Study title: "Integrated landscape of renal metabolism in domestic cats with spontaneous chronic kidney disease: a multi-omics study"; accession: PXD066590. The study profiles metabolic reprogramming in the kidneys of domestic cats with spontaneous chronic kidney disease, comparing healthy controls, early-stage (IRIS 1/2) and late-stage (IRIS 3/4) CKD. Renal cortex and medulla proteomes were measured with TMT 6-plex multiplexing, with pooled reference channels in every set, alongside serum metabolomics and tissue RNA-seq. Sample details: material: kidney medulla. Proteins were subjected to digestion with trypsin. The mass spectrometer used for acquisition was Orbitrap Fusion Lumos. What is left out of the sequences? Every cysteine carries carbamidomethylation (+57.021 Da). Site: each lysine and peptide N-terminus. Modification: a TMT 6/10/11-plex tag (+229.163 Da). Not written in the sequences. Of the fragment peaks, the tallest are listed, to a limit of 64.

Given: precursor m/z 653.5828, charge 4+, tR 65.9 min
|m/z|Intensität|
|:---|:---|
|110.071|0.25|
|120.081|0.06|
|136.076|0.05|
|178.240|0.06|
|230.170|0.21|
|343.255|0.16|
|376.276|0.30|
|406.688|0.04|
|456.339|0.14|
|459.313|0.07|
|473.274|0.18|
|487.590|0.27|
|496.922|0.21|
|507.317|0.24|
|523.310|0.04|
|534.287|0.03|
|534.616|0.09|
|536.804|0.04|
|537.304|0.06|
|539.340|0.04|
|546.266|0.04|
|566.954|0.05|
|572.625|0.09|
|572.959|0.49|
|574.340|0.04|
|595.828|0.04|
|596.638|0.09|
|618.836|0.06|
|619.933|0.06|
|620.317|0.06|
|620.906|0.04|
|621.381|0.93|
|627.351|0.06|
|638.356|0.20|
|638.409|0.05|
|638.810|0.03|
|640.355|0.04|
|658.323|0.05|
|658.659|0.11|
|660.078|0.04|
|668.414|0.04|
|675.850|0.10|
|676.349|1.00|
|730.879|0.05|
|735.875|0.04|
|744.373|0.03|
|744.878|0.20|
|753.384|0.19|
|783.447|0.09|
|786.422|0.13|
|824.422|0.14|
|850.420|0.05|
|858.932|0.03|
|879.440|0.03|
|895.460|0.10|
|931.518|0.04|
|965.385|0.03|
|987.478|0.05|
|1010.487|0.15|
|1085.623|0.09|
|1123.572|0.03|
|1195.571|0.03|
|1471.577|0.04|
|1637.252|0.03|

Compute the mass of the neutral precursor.
Neutral mass: 2610.302 Da; formula: (m/z − 1.00728) × 4.

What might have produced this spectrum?
NKEDQYDHLDAADMMK (99%)

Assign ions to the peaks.
m/z 110.07: immonium H
m/z 136.08: immonium Y
m/z 230.17: whole tag
m/z 376.28: y1+
m/z 473.27: b4++
m/z 496.92: b8+++
m/z 507.32: y2+
m/z 534.62: b9+++
m/z 537.30: b5++
m/z 572.96: b10+++
m/z 596.64: b11+++
m/z 618.84: b6++
m/z 620.32: b12+++
m/z 638.36: y3+
m/z 658.66: b13+++
m/z 676.35: b7++
m/z 735.88: b8-H2O++
m/z 744.88: b8++
m/z 753.38: y4+
m/z 824.42: y5+
m/z 850.42: b10-NH3++
m/z 858.93: b10++
m/z 895.46: y6+
m/z 987.48: b13++
m/z 1010.49: y7+
m/z 1123.57: y8+

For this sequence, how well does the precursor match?
m/z (calc) = 653.5829; error = -0.2 ppm.

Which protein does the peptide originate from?
Heat shock 70 kDa protein 4 (HSPA4, A0ABI7ZTF3), residues 736 to 751.

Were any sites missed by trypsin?
It contains 1, located after K2.